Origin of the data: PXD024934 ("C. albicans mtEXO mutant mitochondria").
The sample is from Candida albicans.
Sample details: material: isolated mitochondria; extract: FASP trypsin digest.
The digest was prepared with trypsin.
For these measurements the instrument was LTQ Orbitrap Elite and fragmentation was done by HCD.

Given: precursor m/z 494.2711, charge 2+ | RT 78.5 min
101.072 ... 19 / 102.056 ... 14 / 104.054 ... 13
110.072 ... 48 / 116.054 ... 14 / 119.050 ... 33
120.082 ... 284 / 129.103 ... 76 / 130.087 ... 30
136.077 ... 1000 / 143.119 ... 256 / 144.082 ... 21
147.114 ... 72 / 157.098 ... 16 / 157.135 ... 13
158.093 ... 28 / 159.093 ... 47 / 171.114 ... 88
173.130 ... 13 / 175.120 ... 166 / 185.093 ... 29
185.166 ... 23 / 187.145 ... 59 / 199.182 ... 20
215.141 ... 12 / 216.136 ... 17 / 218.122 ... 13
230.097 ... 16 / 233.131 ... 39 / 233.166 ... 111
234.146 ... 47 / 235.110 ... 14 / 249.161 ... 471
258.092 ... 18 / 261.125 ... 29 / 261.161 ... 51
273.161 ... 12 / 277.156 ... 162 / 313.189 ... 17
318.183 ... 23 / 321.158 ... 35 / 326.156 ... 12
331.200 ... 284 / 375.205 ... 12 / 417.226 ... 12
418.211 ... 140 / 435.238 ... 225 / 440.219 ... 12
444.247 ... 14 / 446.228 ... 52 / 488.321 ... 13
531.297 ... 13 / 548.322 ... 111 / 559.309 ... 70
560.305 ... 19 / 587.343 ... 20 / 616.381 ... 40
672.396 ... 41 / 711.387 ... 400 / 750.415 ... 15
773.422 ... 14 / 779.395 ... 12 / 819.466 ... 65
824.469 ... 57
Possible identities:
* YLYIPYR - firm
Molecular formula: C50H70N10O11; Calculated monoisotopic mass: 986.5226 Da; Precursor error: +5.2 ppm; Matched intensity: 57%; Cleavages seen: 5 of 6
Peaks accounted for:
y1	175.120
y3	435.238
y4	548.322
y5	711.387
y6	824.469
b2	277.156
b3	440.219
y1-NH3	158.093
y2-NH3	321.158
y3-H2O	417.226
y3-NH3	418.211
y4-NH3	531.297
a2	249.161
int PY-CO	233.131
int PY	261.125
Imm-Y	136.077